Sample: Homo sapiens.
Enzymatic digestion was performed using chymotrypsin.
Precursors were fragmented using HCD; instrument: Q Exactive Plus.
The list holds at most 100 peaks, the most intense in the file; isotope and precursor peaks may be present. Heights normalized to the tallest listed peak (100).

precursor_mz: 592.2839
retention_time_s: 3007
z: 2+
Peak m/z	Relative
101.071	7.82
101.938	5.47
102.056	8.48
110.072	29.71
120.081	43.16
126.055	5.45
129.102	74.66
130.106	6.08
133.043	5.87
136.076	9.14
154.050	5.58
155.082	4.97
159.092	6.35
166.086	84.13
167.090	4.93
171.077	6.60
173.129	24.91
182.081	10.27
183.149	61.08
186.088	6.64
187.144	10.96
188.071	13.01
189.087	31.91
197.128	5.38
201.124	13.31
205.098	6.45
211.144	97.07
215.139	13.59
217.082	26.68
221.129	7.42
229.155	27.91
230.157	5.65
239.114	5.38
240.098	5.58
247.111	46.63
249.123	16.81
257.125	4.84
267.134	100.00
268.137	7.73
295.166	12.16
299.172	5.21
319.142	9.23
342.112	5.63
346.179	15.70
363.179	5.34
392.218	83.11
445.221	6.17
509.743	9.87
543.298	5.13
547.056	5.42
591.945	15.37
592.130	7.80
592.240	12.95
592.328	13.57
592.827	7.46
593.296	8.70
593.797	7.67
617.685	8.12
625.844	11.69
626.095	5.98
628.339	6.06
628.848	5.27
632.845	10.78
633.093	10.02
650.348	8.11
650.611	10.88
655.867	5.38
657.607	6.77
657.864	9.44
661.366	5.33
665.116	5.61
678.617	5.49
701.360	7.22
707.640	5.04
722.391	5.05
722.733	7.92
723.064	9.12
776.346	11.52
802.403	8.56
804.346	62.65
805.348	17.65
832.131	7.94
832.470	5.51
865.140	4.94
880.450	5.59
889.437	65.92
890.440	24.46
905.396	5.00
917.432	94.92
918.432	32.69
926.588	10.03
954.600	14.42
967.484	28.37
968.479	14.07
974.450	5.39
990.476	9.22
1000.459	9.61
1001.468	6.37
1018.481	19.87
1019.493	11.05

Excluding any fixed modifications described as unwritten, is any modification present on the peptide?
No modifications to list.

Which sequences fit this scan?
SESSREGAITF, probability 99%

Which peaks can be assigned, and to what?
ion	m/z
y1+	166.086
y2+	267.134
y8+	880.450
y9+	967.484
b2+	217.082
b8+	804.346
b9+	917.432
b10+	1018.481
b10++	509.743
y2-H2O+	249.123
a2+	189.087
a9+	889.437
imm E	102.056
imm F	120.081
y1+ isotope	167.090
y2+ isotope	268.137
b8+ isotope	805.348
a9+ isotope	890.440
b9+ isotope	918.432
y9+ isotope	968.479
b10+ isotope	1019.493

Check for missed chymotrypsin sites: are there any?
No site was missed.

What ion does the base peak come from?
That peak, m/z 267.134, is y2+: the last 2 residues (TF), charge 1+.

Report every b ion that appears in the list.
b2, b8, b9 and b10.